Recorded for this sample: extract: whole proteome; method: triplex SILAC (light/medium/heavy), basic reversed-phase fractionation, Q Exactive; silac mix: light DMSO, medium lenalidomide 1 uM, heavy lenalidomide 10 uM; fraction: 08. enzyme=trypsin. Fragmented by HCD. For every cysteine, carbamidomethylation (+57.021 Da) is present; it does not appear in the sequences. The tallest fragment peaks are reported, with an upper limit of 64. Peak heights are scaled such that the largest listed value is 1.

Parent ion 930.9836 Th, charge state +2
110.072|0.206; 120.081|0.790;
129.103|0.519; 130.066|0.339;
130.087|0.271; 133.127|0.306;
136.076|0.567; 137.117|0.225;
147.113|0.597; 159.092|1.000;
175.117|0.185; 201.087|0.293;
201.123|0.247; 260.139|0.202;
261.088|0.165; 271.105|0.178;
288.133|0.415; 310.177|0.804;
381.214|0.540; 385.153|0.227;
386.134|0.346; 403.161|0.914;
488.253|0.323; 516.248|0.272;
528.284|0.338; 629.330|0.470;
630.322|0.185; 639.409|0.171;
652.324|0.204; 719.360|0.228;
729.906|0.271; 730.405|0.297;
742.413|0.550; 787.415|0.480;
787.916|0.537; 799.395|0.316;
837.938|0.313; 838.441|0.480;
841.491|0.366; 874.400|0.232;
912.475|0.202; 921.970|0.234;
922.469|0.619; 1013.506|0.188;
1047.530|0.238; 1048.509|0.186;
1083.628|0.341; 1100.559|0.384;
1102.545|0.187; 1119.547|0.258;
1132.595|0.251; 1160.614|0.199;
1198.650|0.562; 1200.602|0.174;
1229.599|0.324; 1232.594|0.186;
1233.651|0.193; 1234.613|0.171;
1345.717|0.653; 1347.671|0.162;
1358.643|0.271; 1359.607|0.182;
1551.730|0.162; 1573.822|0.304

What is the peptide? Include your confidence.
WTDLFDNKVLTFAYK
Assignment confidence: 99%

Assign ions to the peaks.
ion	m/z
imm F	120.081
y1-H2O	129.103
y1-NH3	130.087
imm Y	136.076
y1	147.113
imm W	159.092
a2	260.139
b2	288.133
y2	310.177
y3	381.214
b3-H2O	385.153
b3	403.161
a4	488.253
b4	516.248
y4	528.284
y5	629.330
y12^2	729.906
y12^2 iso1	730.405
y6	742.413
y13^2	787.415
y13^2 iso1	787.916
y14^2	837.938
y14^2 iso1	838.441
y7	841.491
precursor-H2O^2	921.970
precursor-NH3^2	922.469
y9	1083.628
b9	1119.547
y10	1198.650
y11	1345.717
y13	1573.822

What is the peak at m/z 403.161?
The ion observed at m/z 403.161 is b3. It represents the first 3 residues (WTD), charge 1+.

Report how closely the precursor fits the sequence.
Computed m/z 930.9802, giving +3.7 ppm error.

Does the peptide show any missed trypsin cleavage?
1 left uncut: after K8.